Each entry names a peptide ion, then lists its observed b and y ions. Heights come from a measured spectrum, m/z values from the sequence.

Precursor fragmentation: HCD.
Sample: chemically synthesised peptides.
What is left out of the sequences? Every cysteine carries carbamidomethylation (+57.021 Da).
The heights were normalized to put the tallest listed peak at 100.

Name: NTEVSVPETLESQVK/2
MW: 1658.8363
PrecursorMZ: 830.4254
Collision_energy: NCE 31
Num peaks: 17
216.098 38 b2
246.181 2 y2
345.140 20 b3
374.240 2 y3
444.209 7 b4
461.272 12 y4
515.774 2 y9^2
531.241 4 b5
590.314 5 y5
703.398 3 y6
804.446 6 y7
933.489 3 y8
1030.542 100 y9
1129.610 10 y10
1216.642 25 y11
1315.710 10 y12
1444.753 4 y13

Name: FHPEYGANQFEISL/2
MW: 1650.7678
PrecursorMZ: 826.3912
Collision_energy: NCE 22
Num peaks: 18
132.102 2 y1
219.134 26 y2
285.135 10 b2
332.218 17 y3
461.261 6 y4
522.730 9 b9^2
596.265 14 b10^2
608.329 4 y5
660.786 100 b11^2
674.293 3 b5
717.328 62 b12^2
760.844 34 b13^2
802.352 7 b7
916.395 4 b8
1044.453 15 b9
1191.522 13 b10
1320.564 34 b11
1433.648 11 b12

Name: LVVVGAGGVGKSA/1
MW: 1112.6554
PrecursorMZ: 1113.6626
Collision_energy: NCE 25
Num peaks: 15
312.228 20 b3
362.203 13 y4
411.297 16 b4
518.293 28 y6
539.355 19 b6
575.315 70 y7
646.352 40 y8
653.398 88 b8
703.373 100 y9
752.466 89 b9
802.442 66 y10
809.488 30 b10
901.510 59 y11
937.583 40 b11
1024.615 71 b12

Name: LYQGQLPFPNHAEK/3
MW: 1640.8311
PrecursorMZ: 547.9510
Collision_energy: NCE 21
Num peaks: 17
147.113 1 y1
276.155 1 y2
277.155 27 b2
348.177 5 y6^2
405.213 10 b3
470.238 21 y8^2
526.780 7 y9^2
590.293 7 b5
619.320 48 y11^2
683.349 100 y12^2
683.849 62 b12^2
695.347 16 y6
703.377 10 b6
764.881 27 y13^2
842.416 10 y7
939.468 22 y8
1052.552 3 y9

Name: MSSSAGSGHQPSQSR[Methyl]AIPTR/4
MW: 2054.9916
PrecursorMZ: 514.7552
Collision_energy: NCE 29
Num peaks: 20
175.119 1 y1
219.080 9 b2
373.219 1 y3
376.216 2 y10^3
464.588 3 y12^3
483.595 3 y13^3
512.606 4 y14^3
531.613 22 y15^3
555.292 25 y16^3
563.820 41 y10^2
584.303 34 y17^3
613.314 70 y18^3
627.849 17 y11^2
642.324 100 y19^3
696.379 7 y12^2
724.889 11 y13^2
768.406 6 y14^2
796.916 15 y15^2
832.435 6 y16^2
875.951 4 y17^2

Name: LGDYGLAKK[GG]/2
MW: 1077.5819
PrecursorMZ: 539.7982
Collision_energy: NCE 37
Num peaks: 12
171.113 50 b2
261.156 72 y1
286.140 95 b3
389.251 100 y2
449.203 7 b4
460.288 87 y3
506.225 11 b5
573.372 48 y4
630.393 87 y5
793.457 34 y6
908.484 28 y7
965.505 48 y8

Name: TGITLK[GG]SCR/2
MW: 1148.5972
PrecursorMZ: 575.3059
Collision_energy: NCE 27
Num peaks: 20
159.076 8 b2
175.119 5 y1
272.160 19 b3
332.663 2 y4^2
335.150 9 y2
373.208 16 b4
389.205 5 y5^2
422.182 36 y3
439.729 33 y6^2
486.292 5 b5
496.271 19 y7^2
524.782 10 y8^2
664.320 56 y4
728.430 12 b6
777.404 42 y5
815.462 2 b7
878.451 100 y6
975.493 1 b8
991.535 6 y7
1048.557 3 y8

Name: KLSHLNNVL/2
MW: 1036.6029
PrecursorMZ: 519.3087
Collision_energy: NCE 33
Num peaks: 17
132.102 14 y1
231.170 8 y2
242.186 3 b2
290.184 1 b5^2
329.218 2 b3
347.206 22 b6^2
404.227 100 b7^2
453.761 22 b8^2
455.261 5 y8^2
466.277 13 b4
579.361 13 b5
693.404 12 b6
709.399 1 y6
796.431 3 y7
807.447 66 b7
906.516 10 b8
909.515 2 y8